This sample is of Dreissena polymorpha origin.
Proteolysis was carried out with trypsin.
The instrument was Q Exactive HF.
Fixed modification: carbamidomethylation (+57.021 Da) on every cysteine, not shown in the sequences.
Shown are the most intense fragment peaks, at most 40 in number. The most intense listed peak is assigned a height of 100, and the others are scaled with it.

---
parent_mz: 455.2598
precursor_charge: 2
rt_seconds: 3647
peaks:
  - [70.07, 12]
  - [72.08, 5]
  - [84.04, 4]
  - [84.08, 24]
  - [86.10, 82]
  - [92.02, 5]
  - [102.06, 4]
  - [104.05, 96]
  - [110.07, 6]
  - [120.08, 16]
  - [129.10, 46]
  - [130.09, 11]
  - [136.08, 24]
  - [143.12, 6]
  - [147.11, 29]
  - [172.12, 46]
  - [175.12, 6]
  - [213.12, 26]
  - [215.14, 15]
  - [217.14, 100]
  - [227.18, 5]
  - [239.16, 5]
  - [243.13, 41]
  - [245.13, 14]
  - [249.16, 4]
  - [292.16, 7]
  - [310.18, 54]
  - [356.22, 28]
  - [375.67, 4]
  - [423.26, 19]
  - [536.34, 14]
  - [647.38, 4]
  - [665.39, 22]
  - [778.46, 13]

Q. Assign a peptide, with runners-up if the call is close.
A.
#1 MLEILYK (99%)

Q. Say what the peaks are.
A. y1 (147.11); y2 (310.18); y3 (423.26); y4 (536.34); y5 (665.39); y6 (778.46); b2 (245.13); y1-H2O (129.10); y1-NH3 (130.09); y2-H2O (292.16); y5-H2O (647.38); a2 (217.14); internal-LE-CO (215.14); internal-IL (227.18); internal-LE (243.13); internal-LEI (356.22); immonium E-H2O (84.04); immonium K-NH3 (84.08); immonium L/I (86.10); immonium E (102.06); immonium M (104.05); immonium Y (136.08)